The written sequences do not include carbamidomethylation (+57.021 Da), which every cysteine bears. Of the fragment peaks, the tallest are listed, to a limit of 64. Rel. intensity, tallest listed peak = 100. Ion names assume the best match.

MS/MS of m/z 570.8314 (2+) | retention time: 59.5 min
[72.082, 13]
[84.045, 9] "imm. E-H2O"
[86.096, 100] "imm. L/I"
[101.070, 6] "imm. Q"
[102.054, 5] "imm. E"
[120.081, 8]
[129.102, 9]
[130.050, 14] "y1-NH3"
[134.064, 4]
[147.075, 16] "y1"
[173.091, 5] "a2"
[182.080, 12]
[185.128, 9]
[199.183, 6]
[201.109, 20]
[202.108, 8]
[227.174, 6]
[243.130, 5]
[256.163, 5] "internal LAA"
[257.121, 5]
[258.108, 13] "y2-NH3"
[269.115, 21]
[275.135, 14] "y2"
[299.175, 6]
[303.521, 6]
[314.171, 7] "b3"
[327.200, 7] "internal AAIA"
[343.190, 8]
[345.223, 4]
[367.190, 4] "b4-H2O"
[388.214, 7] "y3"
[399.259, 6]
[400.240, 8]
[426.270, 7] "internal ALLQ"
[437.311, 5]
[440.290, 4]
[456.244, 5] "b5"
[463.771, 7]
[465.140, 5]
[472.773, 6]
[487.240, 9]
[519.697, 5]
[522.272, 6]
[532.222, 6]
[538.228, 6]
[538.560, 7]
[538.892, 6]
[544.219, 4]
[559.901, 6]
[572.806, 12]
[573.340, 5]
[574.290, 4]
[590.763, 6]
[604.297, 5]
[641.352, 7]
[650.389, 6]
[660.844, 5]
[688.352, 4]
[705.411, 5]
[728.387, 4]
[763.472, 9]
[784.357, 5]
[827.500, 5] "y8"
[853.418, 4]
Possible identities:
  AELAAIALLQQ (confidence 99%)
Chemical formula: C51H89N13O16
Precursor error: -5.9 ppm
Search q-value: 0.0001
From protein: NAD(P)H-dependent oxidoreductase (HU747_04155, A0ABR6V2Z2)
Position in protein: 188-198
Taxon: Pseudomonas taiwanensis
Residues the ladder does not order: A1-L3, I6-L8

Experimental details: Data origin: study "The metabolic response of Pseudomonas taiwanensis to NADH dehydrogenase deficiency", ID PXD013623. The sample was sourced from Pseudomonas taiwanensis. The study tests whether the three respiratory-chain NADH dehydrogenases of the obligate aerobe Pseudomonas taiwanensis are essential, and how knocking out their genes affects physiology and metabolism. Proteomes of wild type and knockout strains were sampled at early, mid and late exponential growth. Digested with trypsin. The measurements were made on 6550 iFunnel Q-TOF LC/MS.